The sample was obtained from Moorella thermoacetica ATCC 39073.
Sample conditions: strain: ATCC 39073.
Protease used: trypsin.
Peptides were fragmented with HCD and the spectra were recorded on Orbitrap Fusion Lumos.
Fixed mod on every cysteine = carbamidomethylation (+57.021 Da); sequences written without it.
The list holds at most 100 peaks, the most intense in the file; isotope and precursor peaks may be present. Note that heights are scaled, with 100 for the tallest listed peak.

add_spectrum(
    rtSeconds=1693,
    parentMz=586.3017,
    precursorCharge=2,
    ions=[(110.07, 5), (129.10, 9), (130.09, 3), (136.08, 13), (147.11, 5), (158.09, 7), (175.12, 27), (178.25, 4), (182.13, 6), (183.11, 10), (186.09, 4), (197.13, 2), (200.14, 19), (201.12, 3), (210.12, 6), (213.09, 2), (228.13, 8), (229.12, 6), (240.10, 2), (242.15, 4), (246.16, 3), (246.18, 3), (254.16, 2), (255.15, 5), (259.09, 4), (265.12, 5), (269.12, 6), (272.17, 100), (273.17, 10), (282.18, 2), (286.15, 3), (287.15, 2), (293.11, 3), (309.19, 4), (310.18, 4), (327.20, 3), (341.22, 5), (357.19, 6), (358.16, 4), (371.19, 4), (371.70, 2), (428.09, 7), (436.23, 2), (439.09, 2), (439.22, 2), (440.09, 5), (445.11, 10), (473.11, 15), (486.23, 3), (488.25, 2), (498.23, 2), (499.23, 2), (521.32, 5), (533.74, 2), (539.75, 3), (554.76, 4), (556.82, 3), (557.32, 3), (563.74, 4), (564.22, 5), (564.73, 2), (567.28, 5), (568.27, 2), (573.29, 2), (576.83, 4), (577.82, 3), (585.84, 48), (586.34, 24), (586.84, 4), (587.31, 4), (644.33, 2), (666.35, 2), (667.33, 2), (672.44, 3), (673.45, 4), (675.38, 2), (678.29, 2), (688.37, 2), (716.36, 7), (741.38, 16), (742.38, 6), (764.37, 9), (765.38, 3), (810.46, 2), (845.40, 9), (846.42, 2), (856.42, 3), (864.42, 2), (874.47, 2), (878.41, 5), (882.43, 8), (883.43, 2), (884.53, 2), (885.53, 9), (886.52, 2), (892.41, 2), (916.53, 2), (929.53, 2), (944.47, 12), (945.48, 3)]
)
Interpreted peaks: 158.09 y1-NH3 | 175.12 y1 | 183.11 VT-H2O internal | 200.14 a2 | 201.12 VT internal | 210.12 b2-H2O | 213.09 DP internal | 228.13 b2 | 229.12 VE internal | 254.16 y2-H2O | 255.15 y2-NH3 | 259.09 EE internal | 272.17 y2 | 273.17 y2 iso1 | 309.19 b3-H2O | 310.18 b3-NH3 | 327.20 b3 | 358.16 VEE internal | 439.22 b4-NH3 | 488.25 y4 | 567.28 b5-H2O | 666.35 b6-H2O | 667.33 b6-NH3 | 716.36 y6 | 845.40 y7 | 882.43 b8-H2O | 883.43 b8-H2O iso1 | 944.47 y8 | 945.48 y8 iso1
Matches: {"QVVEEVTDPR": "99%"}
Monoisotopic mass: 1170.5881 Da | Neutral mass: 1170.589 Da | Residues the ladder does not order: Q1-V2, E5-V6, T7-D8